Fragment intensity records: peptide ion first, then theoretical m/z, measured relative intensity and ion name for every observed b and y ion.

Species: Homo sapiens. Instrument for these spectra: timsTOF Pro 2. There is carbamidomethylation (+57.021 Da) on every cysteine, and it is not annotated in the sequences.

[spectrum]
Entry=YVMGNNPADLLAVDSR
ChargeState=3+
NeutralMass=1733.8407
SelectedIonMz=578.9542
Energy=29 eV
[262.151,32] = y2
[377.178,45] = y3
[451.201,16] = b4
[476.246,44] = y4
[480.261,17] = y9 2+
[528.788,50] = y10 2+
[547.283,64] = y5
[565.244,29] = b5
[660.367,100] = y6
[679.287,25] = b6
[736.862,10] = y14 2+
[773.452,27] = y7
[776.340,19] = b7
[786.396,4] = y15 2+
[847.377,34] = b8
[888.479,55] = y8
[959.516,38] = y9
[962.404,44] = b9
[1056.568,4] = y10
[1075.488,18] = b10
[1170.611,29] = y11

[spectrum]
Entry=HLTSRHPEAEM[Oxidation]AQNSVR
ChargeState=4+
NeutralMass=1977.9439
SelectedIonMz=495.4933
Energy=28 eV
[352.198,51] = b3
[361.219,50] = y3
[366.699,100] = b6 2+
[415.225,74] = b7 2+
[475.262,88] = y4
[479.746,48] = b8 2+
[511.240,49] = y9 2+
[515.265,44] = b9 2+
[579.786,77] = b10 2+
[595.331,54] = b5
[603.321,73] = y5
[653.304,36] = b11 2+
[674.358,46] = y6
[688.822,54] = b12 2+
[732.390,72] = b6
[752.852,74] = b13 2+
[958.485,68] = b8
[1021.473,65] = y9

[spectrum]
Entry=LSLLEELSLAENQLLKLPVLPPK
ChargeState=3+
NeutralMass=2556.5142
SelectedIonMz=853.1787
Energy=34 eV
[314.207,66] = b3
[427.292,69] = b4
[556.334,75] = b5
[650.424,41] = y6
[685.377,46] = b6
[744.961,46] = y13 2+
[780.480,52] = y14 2+
[798.461,21] = b7
[837.022,87] = y15 2+
[880.538,100] = y16 2+
[885.493,21] = b8
[891.603,19] = y8
[937.080,55] = y17 2+
[1001.601,45] = y18 2+
[1003.083,75] = b18 2+
[1004.687,42] = y9
[1066.122,50] = y19 2+
[1069.614,13] = b10
[1122.664,84] = y20 2+
[1179.206,11] = y21 2+
[1222.722,29] = y22 2+
[1245.829,37] = y11

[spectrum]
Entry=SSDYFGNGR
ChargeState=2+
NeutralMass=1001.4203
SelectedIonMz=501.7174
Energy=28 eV
[290.098,35] = b3
[346.183,18] = y3
[403.205,97] = y4
[453.162,10] = b4
[550.273,100] = y5
[600.230,17] = b5
[657.251,8] = b6
[713.337,88] = y6
[771.294,20] = b7
[828.316,7] = b8
[828.363,40] = y7
[915.396,20] = y8

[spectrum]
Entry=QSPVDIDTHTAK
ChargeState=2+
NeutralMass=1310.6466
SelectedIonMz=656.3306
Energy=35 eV
[218.150,8] = y2
[313.151,34] = b3
[319.198,31] = y3
[456.257,19] = y4
[527.246,11] = b5
[557.304,30] = y5
[640.330,17] = b6
[672.331,52] = y6
[755.357,13] = b7
[785.415,69] = y7
[856.405,5] = b8
[900.442,100] = y8
[999.511,11] = y9
[1096.563,84] = y10
[1165.548,8] = b11

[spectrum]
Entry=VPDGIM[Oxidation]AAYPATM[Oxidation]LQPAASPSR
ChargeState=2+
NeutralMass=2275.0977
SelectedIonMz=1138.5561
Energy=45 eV
[359.204,98] = y3
[369.177,26] = b4
[588.310,77] = y6
[685.363,34] = y7
[700.333,61] = b7
[771.371,69] = b8
[813.421,90] = y8
[934.434,100] = b9
[1073.541,16] = y10
[1102.524,38] = b11
[1174.589,69] = y11
[1342.678,44] = y13

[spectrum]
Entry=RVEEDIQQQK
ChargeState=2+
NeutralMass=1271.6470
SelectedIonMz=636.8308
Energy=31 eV
[275.171,100] = y2
[385.219,56] = b3
[403.230,78] = y3
[514.262,71] = b4
[531.289,29] = y4
[629.289,10] = b5
[644.373,83] = y5
[742.373,44] = b6
[759.400,86] = y6
[870.432,88] = b7
[998.490,56] = b8
[1116.553,60] = y9
[1126.549,59] = b9

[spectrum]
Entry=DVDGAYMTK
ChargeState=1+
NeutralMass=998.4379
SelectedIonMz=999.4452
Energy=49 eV
[379.201,60] = y3
[387.151,70] = b4
[458.188,40] = b5
[542.264,44] = y4
[613.301,34] = y5
[621.251,73] = b6
[670.323,45] = y6
[752.292,35] = b7
[785.350,43] = y7
[853.340,8] = b8
[884.418,100] = y8

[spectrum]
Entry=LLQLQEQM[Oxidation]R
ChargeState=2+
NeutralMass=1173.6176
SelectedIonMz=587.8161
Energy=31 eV
[355.234,66] = b3
[450.213,41] = y3
[468.318,38] = b4
[579.255,83] = y4
[707.314,100] = y5
[725.419,92] = b6
[820.398,98] = y6
[948.457,59] = y7
[1061.541,33] = y8

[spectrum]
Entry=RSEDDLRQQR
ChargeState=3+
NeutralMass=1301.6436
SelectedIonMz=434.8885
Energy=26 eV
[294.172,24] = y4 2+
[350.714,100] = y5 2+
[373.183,17] = b3
[408.228,40] = y6 2+
[431.236,26] = y3
[436.715,37] = b7 2+
[465.741,39] = y7 2+
[488.210,43] = b4
[530.263,34] = y8 2+
[564.773,24] = b9 2+
[573.779,26] = y9 2+
[603.237,81] = b5
[716.321,25] = b6